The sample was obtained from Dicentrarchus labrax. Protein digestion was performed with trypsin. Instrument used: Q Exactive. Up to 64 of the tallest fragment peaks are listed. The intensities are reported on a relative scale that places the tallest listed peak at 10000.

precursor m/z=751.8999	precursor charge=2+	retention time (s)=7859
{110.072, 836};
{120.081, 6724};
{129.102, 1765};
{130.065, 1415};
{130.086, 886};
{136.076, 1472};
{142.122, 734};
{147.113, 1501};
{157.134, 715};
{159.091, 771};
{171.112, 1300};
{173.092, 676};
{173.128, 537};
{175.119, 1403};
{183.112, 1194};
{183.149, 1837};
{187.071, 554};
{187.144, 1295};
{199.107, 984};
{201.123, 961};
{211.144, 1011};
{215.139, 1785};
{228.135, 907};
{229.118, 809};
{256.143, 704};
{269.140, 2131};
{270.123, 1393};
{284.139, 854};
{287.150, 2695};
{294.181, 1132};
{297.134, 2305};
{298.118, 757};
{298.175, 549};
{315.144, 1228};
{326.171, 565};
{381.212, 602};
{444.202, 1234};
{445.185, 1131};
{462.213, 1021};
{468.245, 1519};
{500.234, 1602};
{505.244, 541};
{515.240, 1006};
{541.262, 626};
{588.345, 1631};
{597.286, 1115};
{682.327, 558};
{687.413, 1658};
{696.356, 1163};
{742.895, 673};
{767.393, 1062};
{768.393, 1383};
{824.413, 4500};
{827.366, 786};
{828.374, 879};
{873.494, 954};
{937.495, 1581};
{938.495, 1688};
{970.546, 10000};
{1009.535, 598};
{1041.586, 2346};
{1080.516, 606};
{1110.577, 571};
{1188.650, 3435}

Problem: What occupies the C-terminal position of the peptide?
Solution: Arginine (R).

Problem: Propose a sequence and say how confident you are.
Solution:
1. QWFAPWVSQVVR, 0.99

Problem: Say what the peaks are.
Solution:
immonium F	120.081
immonium W	159.091
y1	175.119
internal QV	228.135
internal PW-CO	256.143
internal PW	284.139
a2	287.150
b2-H2O	297.134
b2-NH3	298.118
b2	315.144
b3-H2O	444.202
b3-NH3	445.185
b3	462.213
b4-H2O	515.240
y5	588.345
y6	687.413
precursor-H2O^2	742.895
y7	873.494
y8	970.546
y9	1041.586
y10	1188.650
Apparently also in the isolation window: LTPLSSDPTEVTAIGAVESSFK (3+, m/z 750.39): y1 147.113, b2 215.139, y2 294.181, y3 381.212, y4 468.245, y5 597.286, y6 696.356, y7 767.393, y8 824.413, y9 937.495